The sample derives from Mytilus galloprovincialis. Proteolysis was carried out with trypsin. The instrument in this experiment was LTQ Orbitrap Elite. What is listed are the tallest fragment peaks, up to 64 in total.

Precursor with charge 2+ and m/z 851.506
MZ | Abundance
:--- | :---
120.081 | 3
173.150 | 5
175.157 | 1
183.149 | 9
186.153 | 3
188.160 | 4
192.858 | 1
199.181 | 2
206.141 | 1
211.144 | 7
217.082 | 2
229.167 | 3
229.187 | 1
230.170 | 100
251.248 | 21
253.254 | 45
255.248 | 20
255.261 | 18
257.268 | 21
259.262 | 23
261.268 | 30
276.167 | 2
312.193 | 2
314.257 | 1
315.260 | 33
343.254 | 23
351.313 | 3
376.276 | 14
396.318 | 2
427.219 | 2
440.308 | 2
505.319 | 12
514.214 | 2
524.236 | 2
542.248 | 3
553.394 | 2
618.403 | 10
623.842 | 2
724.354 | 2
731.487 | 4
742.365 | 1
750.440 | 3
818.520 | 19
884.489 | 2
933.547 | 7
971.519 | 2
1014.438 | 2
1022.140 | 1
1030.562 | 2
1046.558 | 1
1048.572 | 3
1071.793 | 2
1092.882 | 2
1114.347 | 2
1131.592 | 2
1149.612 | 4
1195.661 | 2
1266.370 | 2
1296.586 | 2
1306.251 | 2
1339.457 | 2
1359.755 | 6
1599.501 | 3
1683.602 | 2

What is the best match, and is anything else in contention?
[TMT6plex]-IPLTDN[Deamidated]SIIEK[TMT6plex] (confidence 99%)

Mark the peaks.
230.170 = cleaved tag, 312.193 = int(PLT), 315.260 = a1, 343.254 = b1, 376.276 = y1, 427.219 = int(PLTD), 440.308 = b2, 505.319 = y2, 542.248 = int(PLTDN[Deamidated]), 553.394 = b3, 618.403 = y3, 731.487 = y4, 818.520 = y5, 884.489 = b6, 933.547 = y6, 971.519 = b7, 1030.562 = y7-H2O, 1048.572 = y7, 1149.612 = y8, 1359.755 = y10

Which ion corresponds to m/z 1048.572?
mz=1048.572; ion=y7; description=the last 7 residues (DNSIIEK), charge 1+

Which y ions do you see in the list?
y1, y2, y3, y4, y5, y6, y7, y8 and y10.

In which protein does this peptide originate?
Large ribosomal subunit protein uL30 (MGAL_10B033177, A0A8B6E6I0), residues 175 to 185.

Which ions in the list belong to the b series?
b1, b2, b3, b6 and b7.